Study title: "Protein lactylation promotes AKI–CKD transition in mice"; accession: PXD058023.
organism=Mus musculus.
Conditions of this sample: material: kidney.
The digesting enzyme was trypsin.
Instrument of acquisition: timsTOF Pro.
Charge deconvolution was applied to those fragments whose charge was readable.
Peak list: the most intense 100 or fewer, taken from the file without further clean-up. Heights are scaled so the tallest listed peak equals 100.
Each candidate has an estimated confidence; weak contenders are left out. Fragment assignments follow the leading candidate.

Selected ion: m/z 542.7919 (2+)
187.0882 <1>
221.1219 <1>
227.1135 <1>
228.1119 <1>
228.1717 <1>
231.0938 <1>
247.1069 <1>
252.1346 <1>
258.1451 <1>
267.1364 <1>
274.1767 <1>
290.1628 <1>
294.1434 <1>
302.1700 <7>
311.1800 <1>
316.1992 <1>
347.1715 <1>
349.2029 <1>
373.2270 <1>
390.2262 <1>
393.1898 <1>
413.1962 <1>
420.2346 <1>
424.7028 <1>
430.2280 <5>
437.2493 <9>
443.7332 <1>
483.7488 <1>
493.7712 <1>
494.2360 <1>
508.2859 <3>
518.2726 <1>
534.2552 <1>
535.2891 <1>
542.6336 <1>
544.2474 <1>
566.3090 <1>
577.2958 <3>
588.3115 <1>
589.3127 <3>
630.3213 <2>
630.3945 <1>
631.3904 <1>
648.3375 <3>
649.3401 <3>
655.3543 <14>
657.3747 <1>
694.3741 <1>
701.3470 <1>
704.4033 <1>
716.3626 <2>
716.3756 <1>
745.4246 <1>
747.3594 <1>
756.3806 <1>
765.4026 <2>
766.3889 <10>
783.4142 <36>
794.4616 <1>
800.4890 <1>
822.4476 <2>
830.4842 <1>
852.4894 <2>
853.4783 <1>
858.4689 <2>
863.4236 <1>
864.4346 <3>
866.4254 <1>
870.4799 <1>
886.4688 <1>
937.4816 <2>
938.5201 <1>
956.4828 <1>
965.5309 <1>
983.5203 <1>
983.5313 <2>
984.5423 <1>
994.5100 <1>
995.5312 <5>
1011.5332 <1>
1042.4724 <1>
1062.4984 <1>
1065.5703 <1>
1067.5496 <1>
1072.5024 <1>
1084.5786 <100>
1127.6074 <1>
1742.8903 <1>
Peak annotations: y2 227.1135, y4 437.2493, y5 508.2859, y6 655.3543, y7 783.4142, y8 983.5313, b2 302.1700, b3 430.2280, b4 577.2958, b5 648.3375, b7 858.4689, b8 995.5312, y7-NH3 766.3889, b5-H2O 630.3213, a2 274.1767, precursor 1084.5786, int. QFA 347.1715, y8 isotope 984.5423
Potential peptides: {"TK(lac)QFAPIHA": "high, 90%"}
Mods: lactylation on K2 | Elemental formula: C50H77N13O14 | Calculated mass: 1083.5713 Da | Bond coverage: 7 of 8 | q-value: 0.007 | From protein: ATP synthase F(1) complex catalytic subunit beta, mitochondrial (Atp5f1b, P56480) | Residues: 160-168 | Organism: Mus musculus | Observed mass: 1083.569 Da | Termini: one end was not made by the enzyme | Residues whose order the peaks leave open: P6-I7